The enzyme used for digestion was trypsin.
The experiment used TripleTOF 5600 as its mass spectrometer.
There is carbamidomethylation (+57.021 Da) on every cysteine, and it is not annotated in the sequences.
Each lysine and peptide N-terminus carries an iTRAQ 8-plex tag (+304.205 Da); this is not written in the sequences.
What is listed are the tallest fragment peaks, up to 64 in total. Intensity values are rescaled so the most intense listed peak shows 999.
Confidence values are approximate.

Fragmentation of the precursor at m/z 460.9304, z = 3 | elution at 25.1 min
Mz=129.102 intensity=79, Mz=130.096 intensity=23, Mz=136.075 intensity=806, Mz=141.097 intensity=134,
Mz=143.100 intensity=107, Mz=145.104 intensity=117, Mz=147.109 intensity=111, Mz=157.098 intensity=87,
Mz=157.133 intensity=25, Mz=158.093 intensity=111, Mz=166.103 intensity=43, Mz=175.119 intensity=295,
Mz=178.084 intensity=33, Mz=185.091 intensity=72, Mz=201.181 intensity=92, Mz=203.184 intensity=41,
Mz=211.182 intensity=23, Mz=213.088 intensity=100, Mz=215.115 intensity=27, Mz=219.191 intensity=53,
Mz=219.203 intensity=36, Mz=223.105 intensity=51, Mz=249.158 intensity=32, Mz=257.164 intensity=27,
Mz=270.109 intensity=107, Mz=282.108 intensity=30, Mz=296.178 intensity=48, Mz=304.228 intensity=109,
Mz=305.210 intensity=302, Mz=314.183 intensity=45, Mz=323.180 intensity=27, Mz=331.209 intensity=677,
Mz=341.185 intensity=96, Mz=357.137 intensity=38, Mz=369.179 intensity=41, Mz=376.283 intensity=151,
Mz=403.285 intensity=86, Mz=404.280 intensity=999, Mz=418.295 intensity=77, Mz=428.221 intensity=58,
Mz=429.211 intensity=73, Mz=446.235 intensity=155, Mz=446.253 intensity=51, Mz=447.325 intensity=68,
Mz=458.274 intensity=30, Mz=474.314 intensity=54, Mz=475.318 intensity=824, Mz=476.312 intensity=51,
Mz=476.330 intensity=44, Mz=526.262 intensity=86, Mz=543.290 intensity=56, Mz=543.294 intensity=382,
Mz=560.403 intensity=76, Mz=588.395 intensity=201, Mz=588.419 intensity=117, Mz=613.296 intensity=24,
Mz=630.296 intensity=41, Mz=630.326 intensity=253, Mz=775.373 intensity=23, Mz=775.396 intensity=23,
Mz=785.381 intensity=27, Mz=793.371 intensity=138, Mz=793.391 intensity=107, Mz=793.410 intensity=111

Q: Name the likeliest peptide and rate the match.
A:
1. VAIYSPDGVR (near certain, 99%)

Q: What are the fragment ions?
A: 129.10 (internal-GV-CO), 136.08 (imm. Y), 157.10 (internal-GV), 158.09 (y1-NH3), 175.12 (y1), 185.09 (internal-SP), 213.09 (internal-PD), 257.16 (y2-NH3), 270.11 (internal-PDG), 305.21 (intact tag), 314.18 (y3-NH3), 331.21 (y3), 357.14 (internal-SPDG), 369.18 (internal-PDGV), 376.28 (a1), 404.28 (b1), 428.22 (y4-H2O), 429.21 (y4-NH3), 446.24 (y4), 447.33 (a2), 475.32 (b2), 526.26 (y5-NH3), 543.29 (y5), 560.40 (a3), 588.40 (b3), 613.30 (y6-NH3), 630.33 (y6), 775.37 (y7-H2O), 793.39 (y7)

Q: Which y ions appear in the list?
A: y1, y3, y4, y5, y6 and y7.

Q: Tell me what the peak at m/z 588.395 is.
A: The m/z 588.395 peak is b3, meaning the first 3 residues (VAI), charge 1+.

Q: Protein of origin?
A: Calcium uniporter protein (MCU, A0ABI7YJ58), residues 124 to 133.

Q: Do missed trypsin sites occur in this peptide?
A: Zero.